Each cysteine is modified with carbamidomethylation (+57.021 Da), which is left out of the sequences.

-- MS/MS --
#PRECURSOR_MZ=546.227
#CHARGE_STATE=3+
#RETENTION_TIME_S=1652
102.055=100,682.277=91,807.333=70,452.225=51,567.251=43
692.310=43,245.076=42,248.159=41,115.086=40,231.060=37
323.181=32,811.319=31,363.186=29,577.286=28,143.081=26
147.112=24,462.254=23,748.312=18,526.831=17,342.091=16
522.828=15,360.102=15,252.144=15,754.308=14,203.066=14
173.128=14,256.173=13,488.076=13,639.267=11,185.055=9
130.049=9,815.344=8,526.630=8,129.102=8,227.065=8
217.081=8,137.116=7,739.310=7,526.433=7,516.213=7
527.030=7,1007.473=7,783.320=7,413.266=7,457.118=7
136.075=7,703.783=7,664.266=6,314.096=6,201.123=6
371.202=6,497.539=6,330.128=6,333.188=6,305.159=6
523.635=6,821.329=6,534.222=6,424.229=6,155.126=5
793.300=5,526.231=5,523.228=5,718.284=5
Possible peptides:
* (carb)-RAAEDDEDDDVDTK | highly likely, 90%
Modified residues: carbamylation on the N-terminus
Chemical formula: C62H97N19O33
Intensity explained: 35%
Bonds covered: 7 of 13
Stretches of unproven order: R1-E7
Peaks accounted for:
- imm E, 102.055
- y1-H2O, 129.102
- y1, 147.112
- y2, 248.159
- int DDV, 330.128
- int EDD-H2O, 342.091
- int EDD, 360.102
- y3, 363.186
- y4, 462.254
- y5, 577.286
- y6, 692.310
- y7, 807.333

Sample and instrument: Source species: Homo sapiens. The sample: material: cells; strain: 143B.TK- and its rho0 derivative (mixed); method: SILAC labelling, Q Exactive; silac mix: rho0 cells versus parental 143B.TK- cells; fraction: pH 3. Proteins were digested with trypsin. Fragmentation technique: HCD.